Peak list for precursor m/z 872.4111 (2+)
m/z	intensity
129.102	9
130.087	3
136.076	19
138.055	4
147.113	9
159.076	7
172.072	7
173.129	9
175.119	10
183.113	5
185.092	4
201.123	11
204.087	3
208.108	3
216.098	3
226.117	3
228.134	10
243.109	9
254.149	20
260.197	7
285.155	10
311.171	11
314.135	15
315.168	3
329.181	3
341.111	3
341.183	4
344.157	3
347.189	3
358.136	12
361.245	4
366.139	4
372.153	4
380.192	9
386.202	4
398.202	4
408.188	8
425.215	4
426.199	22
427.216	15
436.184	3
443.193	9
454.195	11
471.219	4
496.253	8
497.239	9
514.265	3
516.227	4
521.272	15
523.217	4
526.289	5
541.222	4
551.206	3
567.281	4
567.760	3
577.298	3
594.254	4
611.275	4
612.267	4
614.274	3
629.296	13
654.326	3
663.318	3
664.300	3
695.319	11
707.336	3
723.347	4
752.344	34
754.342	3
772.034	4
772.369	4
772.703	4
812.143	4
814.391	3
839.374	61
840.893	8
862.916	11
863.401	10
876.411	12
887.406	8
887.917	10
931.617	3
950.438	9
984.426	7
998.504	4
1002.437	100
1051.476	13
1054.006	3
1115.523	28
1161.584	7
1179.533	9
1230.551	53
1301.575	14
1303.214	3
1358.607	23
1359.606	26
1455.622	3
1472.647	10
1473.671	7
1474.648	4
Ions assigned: y1-H2O (129.102), y1-NH3 (130.087), imm Y (136.076), y1 (147.113), b2 (159.076), internal NG (172.072), internal SL-CO (173.129), internal SL-H2O (183.113), internal SL (201.123), internal LN (228.134), internal NGA (243.109), b3-H2O (254.149), y2 (260.197), internal LNG (285.155), internal SLN (315.168), internal NGAD (358.136), y3 (361.245), b4 (386.202), b5-H2O (425.215), b5-NH3 (426.199), b6-H2O (496.253), b6-NH3 (497.239), b6 (514.265), y4 (521.272), b7-H2O (611.275), b7-NH3 (612.267), b7 (629.296), y5 (695.319), y6 (752.344), y7 (839.374), p-H2O^2 (863.401), y8-H2O (984.426), y8 (1002.437), y9 (1115.523), y10 (1230.551), y11 (1301.575), y12 (1358.607), y12 iso1 (1359.606), y13-NH3 (1455.622), y13 (1472.647)
Suggested sequence: ASLNGADIYSGC[Propionamide]C[Carbamidomethyl]TLK
Probability: 90%
Competing matches: none found
Mods: propionamide on C12 and carbamidomethylation on C13; Chemical formula: C72H118N20O26S2; Intensity explained: 65%; Backbone bonds with an ion: 14 of 15; Species: Homo sapiens; Observed mass: 1742.808 Da

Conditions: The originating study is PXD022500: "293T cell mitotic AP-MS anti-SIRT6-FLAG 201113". The analysed material came from Homo sapiens. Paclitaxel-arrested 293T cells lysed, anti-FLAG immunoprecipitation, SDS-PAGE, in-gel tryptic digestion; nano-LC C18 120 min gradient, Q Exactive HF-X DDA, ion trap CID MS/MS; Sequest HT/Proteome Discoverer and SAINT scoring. The sample: strain: HEK293T; material: cells; treatment: paclitaxel (mitotic arrest); time: mitosis; medium: DMEM with 10% fetal bovine serum; extract: anti-FLAG immunoprecipitation, in-gel digest. The sample was digested using trypsin. The peptide ions were fragmented by HCD.